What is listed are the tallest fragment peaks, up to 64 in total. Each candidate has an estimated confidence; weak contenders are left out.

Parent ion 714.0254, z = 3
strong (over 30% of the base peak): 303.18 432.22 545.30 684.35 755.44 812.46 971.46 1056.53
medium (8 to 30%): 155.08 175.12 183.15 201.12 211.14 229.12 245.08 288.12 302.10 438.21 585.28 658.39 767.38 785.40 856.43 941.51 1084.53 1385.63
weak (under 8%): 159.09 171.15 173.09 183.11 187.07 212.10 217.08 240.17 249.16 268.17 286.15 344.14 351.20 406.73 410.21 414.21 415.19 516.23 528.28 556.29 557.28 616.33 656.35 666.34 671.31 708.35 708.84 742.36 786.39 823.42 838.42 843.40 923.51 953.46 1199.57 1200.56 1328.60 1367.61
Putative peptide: GATAHFVTADLDEGPIIEQR (99%)
PTMs: none | Chemical formula: C93H146N26O32 | Calculated mass: 2139.0596 Da | Precursor mass error: -2.5 ppm | Bonds covered: 15 of 19 | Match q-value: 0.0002 | Source protein: ACT domain-containing protein (BJF96_g9901, A0A2J8DA83) | Residues: 216-235
Peak annotations:
155.08	internal-GP
173.09	internal-AT
175.12	y1
183.11	internal-VT-H2O
183.15	internal-PI-CO
187.07	internal-AD
201.12	internal-VT
211.14	internal-PI
212.10	b3-H2O
217.08	internal-DE-CO
229.12	internal-DL
245.08	internal-DE
268.17	internal-GPI
286.15	y2-NH3
288.12	internal-TAD
302.10	internal-DEG
303.18	y2
344.14	internal-DLD
406.73	y7²⁺
410.21	a5
414.21	y3-H2O
415.19	internal-ADLD
432.22	y3
438.21	b5
528.28	y4-NH3
545.30	y4
557.28	a6
585.28	b6
656.35	a7
658.39	y5
666.34	b7-H2O
684.35	b7
708.35	precursor-NH3³⁺
755.44	y6
767.38	b8-H2O
785.40	b8
812.46	y7
838.42	b9-H2O
856.43	b9
923.51	y8-H2O
941.51	y8
971.46	b10
1056.53	y9
1084.53	b11
1199.57	b12
1328.60	b13
1367.61	b14-H2O
1385.63	b14

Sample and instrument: The origin of the sample is Verticillium dahliae JR2. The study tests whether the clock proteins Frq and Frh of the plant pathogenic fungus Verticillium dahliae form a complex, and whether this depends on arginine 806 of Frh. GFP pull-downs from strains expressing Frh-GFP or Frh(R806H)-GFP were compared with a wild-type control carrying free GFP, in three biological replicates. The sample: strain: JR2; material: mycelium; medium: simulated xylem medium; time: 2 days; extract: GFP pull-down eluate. Digestion was done with trypsin. Instrument = Q Exactive HF. Multiply charged fragments may be listed at their singly charged m/z, since the data were charge-deconvoluted.